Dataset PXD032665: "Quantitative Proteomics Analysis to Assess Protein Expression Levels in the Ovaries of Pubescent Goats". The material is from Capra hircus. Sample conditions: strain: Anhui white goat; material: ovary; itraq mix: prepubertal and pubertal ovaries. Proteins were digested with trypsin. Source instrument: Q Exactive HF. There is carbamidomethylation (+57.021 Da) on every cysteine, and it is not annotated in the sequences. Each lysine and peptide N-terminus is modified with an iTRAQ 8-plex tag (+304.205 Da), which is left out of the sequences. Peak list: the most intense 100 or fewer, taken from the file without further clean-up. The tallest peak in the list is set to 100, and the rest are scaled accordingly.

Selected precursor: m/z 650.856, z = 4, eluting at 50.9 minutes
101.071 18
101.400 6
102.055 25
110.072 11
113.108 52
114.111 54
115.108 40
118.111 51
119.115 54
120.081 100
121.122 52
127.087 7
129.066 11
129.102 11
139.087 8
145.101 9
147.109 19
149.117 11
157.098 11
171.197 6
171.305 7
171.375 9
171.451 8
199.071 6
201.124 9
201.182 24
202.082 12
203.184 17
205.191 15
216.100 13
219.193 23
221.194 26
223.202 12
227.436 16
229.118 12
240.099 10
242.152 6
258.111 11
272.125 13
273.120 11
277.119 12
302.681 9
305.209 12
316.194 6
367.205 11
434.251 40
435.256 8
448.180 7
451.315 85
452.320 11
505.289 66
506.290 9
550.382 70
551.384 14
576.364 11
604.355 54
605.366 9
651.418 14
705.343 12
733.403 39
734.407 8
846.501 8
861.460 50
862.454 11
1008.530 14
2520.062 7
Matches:
* EAVEQFESQGVDLSNIVK (very likely, 90%)
Modified residues: only the fixed ones | Explained intensity: 65% | Backbone bonds with an ion: 8 of 17 | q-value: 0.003 | Neutral mass: 2599.395 Da | Stretches of unproven order: E7-I16
Assigned peaks:
451.32	y1
550.38	y2
434.25	b1
505.29	b2
604.36	b3
733.40	b4
861.46	b5
1008.53	b6
576.36	a3
129.10	int(GV-CO)
157.10	int(GV)
201.12	int(LS)
202.08	int(SN)
229.12	int(VE)
273.12	int(SQG)
277.12	int(FE)
101.07	imm(Q)
102.06	imm(E)
305.21	cleaved tag
113.11	reporter ion
114.11	reporter ion
115.11	reporter ion
118.11	reporter ion
119.12	reporter ion
121.12	reporter ion
435.26	b1 M+1
452.32	y1 M+1
506.29	b2 M+1
551.38	y2 M+1
734.41	b4 M+1